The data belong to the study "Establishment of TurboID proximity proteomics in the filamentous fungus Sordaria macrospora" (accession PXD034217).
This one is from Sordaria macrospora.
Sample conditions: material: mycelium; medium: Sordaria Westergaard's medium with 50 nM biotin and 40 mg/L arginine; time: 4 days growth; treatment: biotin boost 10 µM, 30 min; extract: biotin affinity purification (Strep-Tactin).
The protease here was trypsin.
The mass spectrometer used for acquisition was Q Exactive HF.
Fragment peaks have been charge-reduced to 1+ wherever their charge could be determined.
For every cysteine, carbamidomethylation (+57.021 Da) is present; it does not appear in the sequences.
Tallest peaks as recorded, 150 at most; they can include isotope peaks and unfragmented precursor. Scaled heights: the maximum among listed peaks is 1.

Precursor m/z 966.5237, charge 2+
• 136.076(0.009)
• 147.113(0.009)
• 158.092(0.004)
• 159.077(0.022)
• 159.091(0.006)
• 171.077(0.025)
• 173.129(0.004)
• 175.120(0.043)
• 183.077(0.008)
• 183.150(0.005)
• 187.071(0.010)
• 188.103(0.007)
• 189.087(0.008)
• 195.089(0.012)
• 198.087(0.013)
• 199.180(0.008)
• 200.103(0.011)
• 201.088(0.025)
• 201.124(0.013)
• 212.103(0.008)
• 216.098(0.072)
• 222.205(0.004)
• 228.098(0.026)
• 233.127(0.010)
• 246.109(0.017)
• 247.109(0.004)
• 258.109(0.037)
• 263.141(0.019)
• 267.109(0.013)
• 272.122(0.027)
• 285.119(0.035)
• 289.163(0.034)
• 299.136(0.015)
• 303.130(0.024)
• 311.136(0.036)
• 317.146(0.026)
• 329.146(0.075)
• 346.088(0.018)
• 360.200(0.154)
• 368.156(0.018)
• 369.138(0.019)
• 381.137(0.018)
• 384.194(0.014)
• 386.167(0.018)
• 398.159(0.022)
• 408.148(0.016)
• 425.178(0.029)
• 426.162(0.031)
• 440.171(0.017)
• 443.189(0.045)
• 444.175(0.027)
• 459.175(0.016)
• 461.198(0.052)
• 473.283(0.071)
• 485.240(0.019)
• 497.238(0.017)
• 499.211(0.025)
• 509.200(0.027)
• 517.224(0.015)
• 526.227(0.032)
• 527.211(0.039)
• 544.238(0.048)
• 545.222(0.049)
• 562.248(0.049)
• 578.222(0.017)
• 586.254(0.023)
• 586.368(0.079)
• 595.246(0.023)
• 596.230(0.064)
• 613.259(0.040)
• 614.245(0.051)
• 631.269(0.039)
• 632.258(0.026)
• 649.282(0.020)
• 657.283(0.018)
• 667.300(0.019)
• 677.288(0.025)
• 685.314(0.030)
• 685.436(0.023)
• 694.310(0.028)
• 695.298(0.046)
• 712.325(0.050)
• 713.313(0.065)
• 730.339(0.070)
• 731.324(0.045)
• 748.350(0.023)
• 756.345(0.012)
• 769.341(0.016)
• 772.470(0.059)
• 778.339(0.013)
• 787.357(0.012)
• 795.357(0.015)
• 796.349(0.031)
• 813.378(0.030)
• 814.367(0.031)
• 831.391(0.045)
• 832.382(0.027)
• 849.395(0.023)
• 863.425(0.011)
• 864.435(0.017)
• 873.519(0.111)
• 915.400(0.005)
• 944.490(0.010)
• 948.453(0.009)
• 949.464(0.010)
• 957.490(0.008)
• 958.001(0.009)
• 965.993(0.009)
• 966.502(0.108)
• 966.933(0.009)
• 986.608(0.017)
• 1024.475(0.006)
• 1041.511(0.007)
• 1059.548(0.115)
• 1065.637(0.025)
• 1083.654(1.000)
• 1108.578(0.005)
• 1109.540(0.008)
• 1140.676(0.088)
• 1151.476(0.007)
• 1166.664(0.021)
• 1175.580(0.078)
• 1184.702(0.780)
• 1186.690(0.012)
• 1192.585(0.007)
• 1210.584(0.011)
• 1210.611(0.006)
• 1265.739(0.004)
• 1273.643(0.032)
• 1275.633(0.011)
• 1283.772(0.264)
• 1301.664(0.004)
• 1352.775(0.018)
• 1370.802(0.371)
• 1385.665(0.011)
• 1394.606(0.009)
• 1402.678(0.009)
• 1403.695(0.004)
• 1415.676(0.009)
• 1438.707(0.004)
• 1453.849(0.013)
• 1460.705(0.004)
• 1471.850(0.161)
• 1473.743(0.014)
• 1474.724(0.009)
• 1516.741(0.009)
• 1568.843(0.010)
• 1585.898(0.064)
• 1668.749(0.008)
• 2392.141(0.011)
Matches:
1) TGSTNTSVTPITSVLIANR (99%)
Modifications: none; Calculated monoisotopic mass: 1931.0324 Da; Backbone bonds with an ion: 17 of 18; Protein: Uncharacterized protein (SMACR_01282, A0A8S8ZXI4); Precursor neutral mass: 1931.033 Da; Residues the ladder does not order: T1-G2
Annotated peaks: 158.09 [y1-NH3], 159.08 [b2], 171.08 [int ST-H2O], 173.13 [int VT-CO], 175.12 [y1], 188.10 [int TN-CO], 189.09 [int ST], 198.09 [int TN-H2O], 201.12 [int VT], 216.10 [int TN], 228.10 [b3-H2O], 246.11 [b3], 285.12 [int STN-H2O], 289.16 [y2], 299.14 [int TNT-H2O], 303.13 [int STN], 317.15 [int TNT], 329.15 [b4-H2O], 360.20 [y3], 443.19 [b5-H2O], 444.18 [b5-NH3], 461.20 [b5], 473.28 [y4], 544.24 [b6-H2O], 545.22 [b6-NH3], 562.25 [b6], 586.37 [y5], 631.27 [b7-H2O], 632.26 [b7-NH3], 649.28 [b7], 685.44 [y6], 730.34 [b8-H2O], 731.32 [b8-NH3], 748.35 [b8], 772.47 [y7], 831.39 [b9-H2O], 849.40 [b9], 873.52 [y8], 986.61 [y9], 1065.64 [y10-H2O], 1083.65 [y10], 1184.70 [y11], 1283.77 [y12], 1370.80 [y13], 1453.85 [y14-H2O], 1471.85 [y14], 1585.90 [y15]